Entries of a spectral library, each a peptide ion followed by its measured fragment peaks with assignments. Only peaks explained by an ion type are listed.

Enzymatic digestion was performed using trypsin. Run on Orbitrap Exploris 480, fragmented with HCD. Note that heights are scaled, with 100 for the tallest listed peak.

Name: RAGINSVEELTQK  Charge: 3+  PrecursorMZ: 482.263
- 129.102|71 y1-H2O
- 130.086|19 y1-NH3
- 147.113|38 y1
- 257.161|11 y2-H2O
- 258.146|26 y2-NH3
- 275.172|15 y2
- 285.167|14 b3
- 291.162|29 b6-H2O++
- 354.166|8 int(EEL-H2O)
- 370.256|16 a4
- 372.177|6 int(EEL)
- 376.219|33 y3
- 398.251|41 b4
- 489.303|21 y4
- 512.294|57 b5
- 571.331|41 a6
- 581.316|50 b6-H2O
- 599.326|100 b6
- 618.346|26 y5
- 670.401|13 a7
- 698.393|11 b7
- 729.378|26 y6-H2O
- 747.387|86 y6
- 827.439|8 b8
- 956.485|7 b9
Confidence: confident, 99%

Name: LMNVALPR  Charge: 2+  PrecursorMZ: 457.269
- 112.087|2 imm. R-NH3
- 175.119|6 y1
- 186.124|13 int(NV-CO)
- 214.119|8 int(NV)
- 217.137|53 a2
- 245.132|14 b2
- 246.091|9 int(MN)
- 255.145|19 y2-NH3
- 272.172|15 y2
- 285.156|9 int(NVA)
- 345.159|2 int(MNV)
- 359.175|13 b3
- 368.229|3 y3-NH3
- 385.255|12 y3
- 398.239|2 int(NVAL)
- 555.361|25 y5
- 669.404|100 y6
- 800.444|19 y7
Confidence: confident, 99%

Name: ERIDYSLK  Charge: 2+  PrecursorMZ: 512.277
- 112.087|4 imm. R-NH3
- 129.102|64 y1-H2O
- 130.086|67 y1-NH3
- 136.076|24 imm. Y
- 147.113|85 y1
- 173.128|4 int(SL-CO)
- 201.124|2 int(SL)
- 242.186|3 y2-H2O
- 251.103|4 int(YS)
- 260.197|17 y2
- 270.194|2 int(RI)
- 347.229|7 y3
- 373.676|2 b6-H2O++
- 382.682|4 b6++
- 399.236|6 b3
- 496.251|7 b4-H2O
- 497.238|6 b4-NH3
- 503.273|5 precursor-H2O++
- 503.767|6 precursor-NH3++
- 510.292|18 y4
- 514.262|78 b4
- 649.329|2 a5
- 660.298|3 b5-NH3
- 677.325|35 b5
- 736.362|24 a6
- 746.346|34 b6-H2O
- 764.357|100 b6
- 849.446|64 a7
- 859.433|4 b7-H2O
- 877.440|27 b7
Confidence: fairly confident, 85%
Also possible: REIDYSLK - doubtful, 10%

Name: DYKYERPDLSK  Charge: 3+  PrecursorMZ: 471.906
- 129.102|100 y1-H2O
- 130.086|19 y1-NH3
- 136.076|35 imm. Y
- 147.113|22 y1
- 201.123|2 int(LS)
- 213.087|2 int(PD)
- 216.134|4 y2-H2O
- 234.145|10 y2
- 251.103|53 a2
- 279.098|2 b2
- 292.166|4 int(YK)
- 347.229|9 y3
- 358.209|2 y6++
- 369.188|1 int(RPD)
- 379.209|2 y9+++
- 379.543|2 y9+++ M+1
- 422.730|4 y7++
- 433.563|12 y10+++
- 449.215|4 int(YER)
- 465.901|2 precursor-H2O+++
- 466.234|2 precursor-NH3+++
- 476.730|4 b7++
- 495.256|5 y8-H2O++
- 498.230|3 int(ERPD)
- 504.261|41 y8++
- 534.243|8 b8++
- 559.307|8 y5
- 559.798|7 y9-NH3++
- 568.309|30 y9++
- 570.257|2 b4
- 577.305|2 int(KYER)
- 590.784|2 b9++
- 649.841|1 y10++
- 650.343|2 y10++ M+1
- 715.417|2 y6
- 989.505|5 y8-H2O
- 1007.516|11 y8
Confidence: confident, 99%

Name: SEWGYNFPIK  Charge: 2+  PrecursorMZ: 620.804
- 120.081|100 imm. F
- 129.102|31 y1-H2O
- 130.086|9 y1-NH3
- 136.076|40 imm. Y
- 147.113|22 y1
- 159.092|50 imm. W
- 189.087|27 a2
- 217.082|12 b2
- 357.250|23 y3
- 504.255|10 y8-NH3++
- 504.322|6 y4
- 618.365|6 y5
- 838.445|31 y7
- 1024.523|12 y8
Confidence: confident, 99%